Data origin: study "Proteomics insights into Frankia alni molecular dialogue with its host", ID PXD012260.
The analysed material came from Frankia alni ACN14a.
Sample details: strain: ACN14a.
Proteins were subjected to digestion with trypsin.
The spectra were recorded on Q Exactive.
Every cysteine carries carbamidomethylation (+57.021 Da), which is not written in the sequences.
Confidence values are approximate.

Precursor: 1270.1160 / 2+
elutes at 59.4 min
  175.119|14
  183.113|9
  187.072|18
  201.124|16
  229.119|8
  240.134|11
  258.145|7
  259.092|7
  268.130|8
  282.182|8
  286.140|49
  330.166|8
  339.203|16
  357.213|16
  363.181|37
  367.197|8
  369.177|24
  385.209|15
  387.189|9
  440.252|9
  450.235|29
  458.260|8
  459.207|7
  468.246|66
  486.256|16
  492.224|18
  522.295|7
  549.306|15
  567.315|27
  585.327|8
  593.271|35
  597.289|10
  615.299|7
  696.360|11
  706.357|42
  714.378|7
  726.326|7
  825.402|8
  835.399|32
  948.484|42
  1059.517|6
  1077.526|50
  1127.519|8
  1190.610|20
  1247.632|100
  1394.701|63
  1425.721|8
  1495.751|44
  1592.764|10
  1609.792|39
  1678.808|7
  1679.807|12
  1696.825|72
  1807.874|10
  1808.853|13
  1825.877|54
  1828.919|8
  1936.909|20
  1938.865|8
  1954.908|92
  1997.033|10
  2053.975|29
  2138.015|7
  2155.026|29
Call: EGVVTVEESNTFGLELELTEGMR
Assignment confidence: confident
Elemental formula: C108H175N27O41S
Intensity explained: 86%
Backbone bonds with an ion: 20 of 22
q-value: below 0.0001
Residues the ladder does not order: E1-G2, G21-M22
What each peak is:
mz,ion
175.119,y1
363.181,y3
492.224,y4
593.271,y5
706.357,y6
835.399,y7
948.484,y8
1077.526,y9
1190.610,y10
1247.632,y11
1394.701,y12
1495.751,y13
1609.792,y14
1696.825,y15
1825.877,y16
1954.908,y17
2053.975,y18
2155.026,y19
187.072,b2
286.140,b3
385.209,b4
486.256,b5
585.327,b6
1059.517,y9-H2O
1592.764,y14-NH3
1678.808,y15-H2O
1679.807,y15-NH3
1808.853,y16-NH3
1936.909,y17-H2O
2138.015,y19-NH3
268.130,b3-H2O
367.197,b4-H2O
468.246,b5-H2O
567.315,b6-H2O
696.360,b7-H2O
825.402,b8-H2O
1127.519,b11-H2O
258.145,a3
357.213,a4
458.260,a5
183.113,int VT-H2O
201.124,int VT
229.119,int VE
259.092,int EE
330.166,int TVE
459.207,int TVEE